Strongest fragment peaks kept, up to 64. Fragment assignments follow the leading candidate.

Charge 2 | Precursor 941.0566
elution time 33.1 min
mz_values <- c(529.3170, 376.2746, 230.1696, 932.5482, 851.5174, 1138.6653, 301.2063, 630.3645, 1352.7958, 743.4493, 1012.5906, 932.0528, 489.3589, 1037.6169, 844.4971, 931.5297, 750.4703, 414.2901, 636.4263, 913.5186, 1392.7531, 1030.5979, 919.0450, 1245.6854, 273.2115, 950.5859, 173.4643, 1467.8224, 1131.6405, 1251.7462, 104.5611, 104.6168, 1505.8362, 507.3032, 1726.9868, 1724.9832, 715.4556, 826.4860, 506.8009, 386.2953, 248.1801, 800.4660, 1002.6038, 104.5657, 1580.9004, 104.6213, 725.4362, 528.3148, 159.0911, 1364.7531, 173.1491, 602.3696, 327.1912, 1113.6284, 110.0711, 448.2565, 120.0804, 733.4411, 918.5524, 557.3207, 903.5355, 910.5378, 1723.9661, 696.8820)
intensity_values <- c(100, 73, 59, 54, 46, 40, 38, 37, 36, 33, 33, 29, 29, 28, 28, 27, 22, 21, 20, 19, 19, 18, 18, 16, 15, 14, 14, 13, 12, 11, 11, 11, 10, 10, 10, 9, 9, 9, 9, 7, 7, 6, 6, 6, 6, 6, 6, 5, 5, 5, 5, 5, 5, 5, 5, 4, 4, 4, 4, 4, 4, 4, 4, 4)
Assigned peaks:
m/z 376.2746: y1+ +K(tmt)
m/z 489.3589: y2+ +I
m/z 636.4263: y3+ +F
m/z 750.4703: y4+ +N
m/z 851.5174: y5+ +T
m/z 950.5859: y6+ +V
m/z 1037.6169: y7+ +S
m/z 1138.6653: y8+ +T
m/z 1251.7462: y9+ +L
m/z 1352.7958: y10+ +T
m/z 1467.8224: y11+ +D
m/z 1580.9004: y12+ +L
m/z 301.2063: b1+ +(tmt)-A
m/z 414.2901: b2+ +L
m/z 529.3170: b3+ +D
m/z 630.3645: b4+ +T
m/z 743.4493: b5+ +L
m/z 844.4971: b6+ +T
m/z 931.5297: b7+ +S
m/z 1030.5979: b8+ +V
m/z 1131.6405: b9+ +T
m/z 1245.6854: b10+ +N
m/z 1392.7531: b11+ +F
m/z 1505.8362: b12+ +I
m/z 733.4411: y4-NH3+
m/z 725.4362: b5-H2O+
m/z 826.4860: b6-H2O+
m/z 913.5186: b7-H2O+
m/z 1012.5906: b8-H2O+
m/z 1113.6284: b9-H2O+
m/z 273.2115: a1+
m/z 386.2953: a2+
m/z 602.3696: a4+
m/z 715.4556: a5+
m/z 903.5355: a7+
m/z 1002.6038: a8+
m/z 1364.7531: a11+
m/z 932.0528: precursor-H2O++
m/z 932.5482: precursor-NH3++
m/z 120.0804: imm. F
m/z 230.1696: cleaved tag
Sequence: (tmt)-ALDTLTSVTNFIK(tmt)
Match confidence: 0.99
Could also be: n/a
Modifications: a TMT 6/10/11-plex tag on the N-terminus and a TMT 6/10/11-plex tag on K13
Calculated mass: 1880.1025 Da
Error: -2.0 ppm
Share of listed intensity explained: 86%
Bonds covered: 12 of 12
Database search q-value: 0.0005
Precursor neutral mass: 1880.099 Da

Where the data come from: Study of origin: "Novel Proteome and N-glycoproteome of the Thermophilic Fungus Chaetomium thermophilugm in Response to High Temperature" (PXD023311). Organism: Thermochaetoides thermophila. Proteins were proteolysed with trypsin. Peptides were fragmented with HCD and the spectra were recorded on Q Exactive Plus.